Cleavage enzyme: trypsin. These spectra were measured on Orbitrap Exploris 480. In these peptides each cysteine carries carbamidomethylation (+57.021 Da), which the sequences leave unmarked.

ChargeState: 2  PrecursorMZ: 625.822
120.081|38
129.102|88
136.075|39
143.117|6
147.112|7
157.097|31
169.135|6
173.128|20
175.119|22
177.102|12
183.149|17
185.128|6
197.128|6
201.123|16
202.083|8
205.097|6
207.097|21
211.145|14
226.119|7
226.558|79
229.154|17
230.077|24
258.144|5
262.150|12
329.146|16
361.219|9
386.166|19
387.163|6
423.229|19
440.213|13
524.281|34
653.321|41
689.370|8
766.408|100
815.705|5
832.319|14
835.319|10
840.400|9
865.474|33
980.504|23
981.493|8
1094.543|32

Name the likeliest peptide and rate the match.
GVNDVLEYVSR, 0.99

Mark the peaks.
y(6) at 766.408, a(2) at 129.102, y(5) at 653.321, imm. Y at 136.075, y(4) at 524.281, y(7) at 865.474, y(9) at 1094.543, b(2) at 157.097, internal-ND at 230.077, y(8) at 980.504, y(1) at 175.119, b(4) at 386.166, internal-VND at 329.146, y(2) at 262.150, y(3) at 361.219, internal-ND-CO at 202.083

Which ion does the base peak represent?
Peak m/z 766.408 -> y(6): the last 6 residues (LEYVSR), charge 1+.

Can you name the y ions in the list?
y1, y2, y3, y4, y5, y6, y7, y8 and y9.

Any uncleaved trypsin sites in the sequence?
None.